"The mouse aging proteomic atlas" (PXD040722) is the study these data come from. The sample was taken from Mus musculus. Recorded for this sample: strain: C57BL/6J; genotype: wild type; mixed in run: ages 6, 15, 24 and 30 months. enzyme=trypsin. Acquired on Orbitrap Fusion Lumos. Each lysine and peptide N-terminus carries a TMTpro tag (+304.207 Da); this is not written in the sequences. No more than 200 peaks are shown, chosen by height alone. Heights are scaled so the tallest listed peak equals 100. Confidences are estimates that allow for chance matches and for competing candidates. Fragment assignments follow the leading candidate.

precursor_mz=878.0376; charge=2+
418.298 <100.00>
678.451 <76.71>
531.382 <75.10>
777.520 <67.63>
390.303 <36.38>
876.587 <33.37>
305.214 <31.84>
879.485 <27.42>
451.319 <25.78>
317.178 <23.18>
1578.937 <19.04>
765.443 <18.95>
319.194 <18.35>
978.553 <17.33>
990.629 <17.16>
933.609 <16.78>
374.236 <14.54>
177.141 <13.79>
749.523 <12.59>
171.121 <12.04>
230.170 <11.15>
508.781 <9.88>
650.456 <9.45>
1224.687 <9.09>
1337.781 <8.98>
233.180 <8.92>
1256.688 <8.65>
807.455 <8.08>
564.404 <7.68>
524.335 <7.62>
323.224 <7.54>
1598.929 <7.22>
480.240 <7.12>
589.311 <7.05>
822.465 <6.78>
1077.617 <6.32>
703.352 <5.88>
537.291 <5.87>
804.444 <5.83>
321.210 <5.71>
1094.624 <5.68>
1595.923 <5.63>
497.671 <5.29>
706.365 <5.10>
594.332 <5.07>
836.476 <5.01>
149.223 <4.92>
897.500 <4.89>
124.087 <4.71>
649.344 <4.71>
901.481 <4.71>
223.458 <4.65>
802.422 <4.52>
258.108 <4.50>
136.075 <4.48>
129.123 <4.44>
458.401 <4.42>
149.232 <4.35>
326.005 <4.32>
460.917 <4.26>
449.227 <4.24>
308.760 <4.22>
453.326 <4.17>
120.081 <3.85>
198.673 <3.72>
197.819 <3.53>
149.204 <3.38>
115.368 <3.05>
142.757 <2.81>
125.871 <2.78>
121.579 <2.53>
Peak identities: 120.08 (Imm-F), 258.11 (int. P(+15.99)GS), 305.21 (cleaved tag), 390.30 (a1), 418.30 (b1), 451.32 (y1), 531.38 (b2), 650.46 (a3), 678.45 (b3), 749.52 (a4), 765.44 (y5), 777.52 (b4), 822.47 (y6), 933.61 (b6), 978.55 (y8), 990.63 (b7), 1077.62 (y9), 1224.69 (y10), 1337.78 (y11)
Peptide call: IIFVVGGP(+15.99)GSGK
Reliability: outside chance